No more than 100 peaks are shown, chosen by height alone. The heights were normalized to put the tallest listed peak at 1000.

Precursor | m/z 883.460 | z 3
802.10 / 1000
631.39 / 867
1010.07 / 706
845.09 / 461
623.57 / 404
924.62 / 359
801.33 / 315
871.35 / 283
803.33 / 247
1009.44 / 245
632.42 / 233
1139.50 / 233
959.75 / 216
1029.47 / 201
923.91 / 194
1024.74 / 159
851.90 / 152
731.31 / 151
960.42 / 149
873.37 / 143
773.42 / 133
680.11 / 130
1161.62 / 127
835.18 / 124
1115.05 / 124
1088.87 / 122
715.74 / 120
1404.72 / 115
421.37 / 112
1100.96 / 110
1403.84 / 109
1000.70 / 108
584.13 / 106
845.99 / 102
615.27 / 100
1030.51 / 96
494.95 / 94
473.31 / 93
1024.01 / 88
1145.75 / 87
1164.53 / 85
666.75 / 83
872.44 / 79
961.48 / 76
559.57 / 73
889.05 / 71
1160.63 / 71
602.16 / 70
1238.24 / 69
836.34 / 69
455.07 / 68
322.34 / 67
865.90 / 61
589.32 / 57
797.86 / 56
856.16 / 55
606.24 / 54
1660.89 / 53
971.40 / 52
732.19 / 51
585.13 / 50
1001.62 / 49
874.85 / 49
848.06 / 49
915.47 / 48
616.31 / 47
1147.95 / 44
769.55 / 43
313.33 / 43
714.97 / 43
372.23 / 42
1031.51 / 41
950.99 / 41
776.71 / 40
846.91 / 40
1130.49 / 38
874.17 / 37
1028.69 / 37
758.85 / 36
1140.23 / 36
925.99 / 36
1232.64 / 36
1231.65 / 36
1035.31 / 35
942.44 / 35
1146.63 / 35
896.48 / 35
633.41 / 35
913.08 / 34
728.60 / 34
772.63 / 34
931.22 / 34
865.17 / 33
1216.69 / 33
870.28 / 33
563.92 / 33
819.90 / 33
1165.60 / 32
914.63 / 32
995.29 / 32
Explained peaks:
421.37  y_3 +VFR
631.39  y_5 +PI
494.95  y_6 2+ +K(tmt)
623.57  y_8 2+ +QE
680.11  y_9 2+ +I
773.42  y_11 2+ +DA
801.33  y_12 2+ +G
845.09  y_13 2+ +S
923.91  y_15 2+ +AS
959.75  y_16 2+ +A
1024.01  y_17 2+ +E
1088.87  y_18 2+ +E
1139.50  y_19 2+ +T
372.23  b_3 +(ac)-SEI
473.31  b_4 +T
731.31  b_6 +EE
873.37  b_8 +AA
960.42  b_9 +S
1009.44  b_17 2+
1115.05  b_19 2+ +PI
1164.53  b_20 2+ +V
942.44  b_9-H2O
1029.47  b_10-H2O
1000.70  b_17-H2O 2+
632.42  y_5 isotope
732.19  b_6 isotope
874.17  b_8 isotope
961.48  b_9 isotope
1030.51  b_10-H2O isotope
Assignment: (ac)-SEITEEAASSGDAIQEK(tmt)PIVFR, 0.99
Mods: acetylation on the N-terminus and a TMT 6/10/11-plex tag on K17 | Calculated monoisotopic mass: 2647.3544 Da | Explained intensity: 44% | Protein's organism: Paratrimastix pyriformis | Observed mass: 2647.358 Da | Order taken from the database: S1-I3, D12-A13, Q15-E16, P18-I19, F21-R22

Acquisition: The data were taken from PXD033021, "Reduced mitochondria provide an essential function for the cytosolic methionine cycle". The sample was prepared from Paratrimastix pyriformis. Sample details: material: cells; tmt channels: differential centrifugation subcellular fractions (LOPIT). Digestion was done with trypsin. MS/MS on Orbitrap Fusion, fragmentation by CID. Fragment tolerance: 0.5 m/z.